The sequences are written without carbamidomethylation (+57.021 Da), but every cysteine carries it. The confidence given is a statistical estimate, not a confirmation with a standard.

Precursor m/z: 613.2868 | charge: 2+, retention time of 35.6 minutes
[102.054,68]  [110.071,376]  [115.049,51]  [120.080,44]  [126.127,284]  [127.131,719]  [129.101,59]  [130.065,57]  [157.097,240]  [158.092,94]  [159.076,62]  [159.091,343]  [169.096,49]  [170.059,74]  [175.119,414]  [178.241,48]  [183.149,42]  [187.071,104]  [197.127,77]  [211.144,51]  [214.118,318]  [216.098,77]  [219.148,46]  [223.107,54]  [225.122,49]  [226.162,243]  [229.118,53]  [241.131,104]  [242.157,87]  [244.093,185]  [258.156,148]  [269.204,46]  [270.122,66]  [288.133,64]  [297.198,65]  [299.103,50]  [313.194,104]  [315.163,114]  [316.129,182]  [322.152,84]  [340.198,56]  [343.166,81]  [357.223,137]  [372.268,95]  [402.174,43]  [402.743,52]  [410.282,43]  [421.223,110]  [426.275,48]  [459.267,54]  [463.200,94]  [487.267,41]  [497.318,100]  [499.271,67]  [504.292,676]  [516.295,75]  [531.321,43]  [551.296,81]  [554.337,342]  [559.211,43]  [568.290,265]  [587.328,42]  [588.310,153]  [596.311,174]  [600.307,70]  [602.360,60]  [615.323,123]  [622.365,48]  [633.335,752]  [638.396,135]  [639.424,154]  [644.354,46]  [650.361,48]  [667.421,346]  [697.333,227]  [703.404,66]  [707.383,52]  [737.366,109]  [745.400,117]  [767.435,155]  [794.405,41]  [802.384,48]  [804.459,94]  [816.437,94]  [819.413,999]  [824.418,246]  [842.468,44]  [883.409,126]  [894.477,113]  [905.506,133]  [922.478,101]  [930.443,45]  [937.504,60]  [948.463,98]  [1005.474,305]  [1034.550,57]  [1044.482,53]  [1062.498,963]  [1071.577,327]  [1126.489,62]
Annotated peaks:
ion	m/z
y1	175.119
y2	322.152
y3	421.223
y4	568.290
y5	697.333
y6	883.409
y9	1126.489
b2	157.097
b3	214.118
y1-17	158.092
y2-64	258.156
y3-64	357.223
y4-64	504.292
y5-64	633.335
y6-64	819.413
y8-64	1005.474
y9-64	1062.498
a2	129.101
imm. E	102.054
imm. F	120.080
imm. W	159.091
Proposed sequence: VGGEWEFVM[Oxidation]R
Match probability: 99%
Modified residues: oxidation on M9; Monoisotopic mass: 1224.5597 Da; Precursor mass error: -0.6 ppm; Share of listed intensity explained: 43%; Cleavages seen: 9 of 9; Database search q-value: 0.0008; Measured neutral mass: 1224.559 Da

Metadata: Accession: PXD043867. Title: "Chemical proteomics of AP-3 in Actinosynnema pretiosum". Sample source (organism): Actinosynnema pretiosum. Experimental condition: strain: ATCC 31280; material: mycelium cell lysate; genotype: wild type; extract: photoaffinity probe pull-down, streptavidin enrichment; tmt mix: dead-YNE control probe (126) and QG-YNE AP-3 probe (127). The peptides result from digestion with trypsin. MS instrument: Orbitrap Fusion Lumos | fragmentation: HCD.